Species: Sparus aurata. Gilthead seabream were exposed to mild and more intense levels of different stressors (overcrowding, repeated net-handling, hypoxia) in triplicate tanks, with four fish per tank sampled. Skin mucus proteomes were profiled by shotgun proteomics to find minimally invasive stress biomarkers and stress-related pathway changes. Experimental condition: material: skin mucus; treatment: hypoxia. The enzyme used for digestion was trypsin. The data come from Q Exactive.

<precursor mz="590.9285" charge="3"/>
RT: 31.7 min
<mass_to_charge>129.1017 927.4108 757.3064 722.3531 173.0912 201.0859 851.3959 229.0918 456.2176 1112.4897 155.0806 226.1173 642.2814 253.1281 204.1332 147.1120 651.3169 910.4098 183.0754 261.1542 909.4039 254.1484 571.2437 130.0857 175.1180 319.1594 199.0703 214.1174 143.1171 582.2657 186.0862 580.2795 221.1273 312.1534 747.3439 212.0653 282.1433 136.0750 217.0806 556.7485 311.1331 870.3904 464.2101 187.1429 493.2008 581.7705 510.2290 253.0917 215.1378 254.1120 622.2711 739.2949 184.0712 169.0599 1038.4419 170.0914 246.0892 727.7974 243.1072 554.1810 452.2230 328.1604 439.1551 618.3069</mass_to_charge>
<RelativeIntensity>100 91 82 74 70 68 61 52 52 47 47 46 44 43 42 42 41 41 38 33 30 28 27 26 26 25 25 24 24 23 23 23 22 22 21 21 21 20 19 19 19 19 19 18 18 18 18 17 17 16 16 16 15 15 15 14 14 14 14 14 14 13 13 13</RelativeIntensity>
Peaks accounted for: y1 +K (147.1120) | y2 +G (204.1332) | y3 +D (319.1594) | y4 +H (456.2176) | y5 +D (571.2437) | y6 +A (642.2814) | y7 +D (757.3064) | y8 +L (870.3904) | y9 +G (927.4108) | y9 2+ (464.2101) | y11 +GQ (1112.4897) | y11 2+ (556.7485) | y12 2+ +M (622.2711) | b2 +EA (201.0859) | y1-H2O (129.1017) | y1-NH3 (130.0857) | y7-H2O (739.2949) | y9-H2O (909.4039) | y10-NH3 (1038.4419) | y14-NH3 2+ (727.7974) | b2-H2O (183.0754) | b3-H2O (282.1433) | b5-H2O (510.2290) | a2 (173.0912) | internal GQ (186.0862) | internal VN (214.1174) | internal NN (229.0918) | internal GQG (243.1072) | internal NM (246.0892) | internal DH (253.0917) | internal VNN (328.1604) | internal DADH (439.1551)
What it could be:
1. EAVNNMGQGLDADHDGK | confident
Modifications: none | Calculated mass: 1769.7639 Da | Backbone bonds with an ion: 12 of 16 | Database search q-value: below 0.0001 | Taxon: Sparus aurata | Residues whose order the peaks leave open: E1-A2, V3-N5, G7-Q8
Likely interfering peptide: ESIEAAQNYR (2+, m/z 590.78): y1 (175.1180) | b2 (217.0806) | y3 (452.2230) | y4 (580.2795) | y5 (651.3169) | y6 (722.3531) | y7 (851.3959)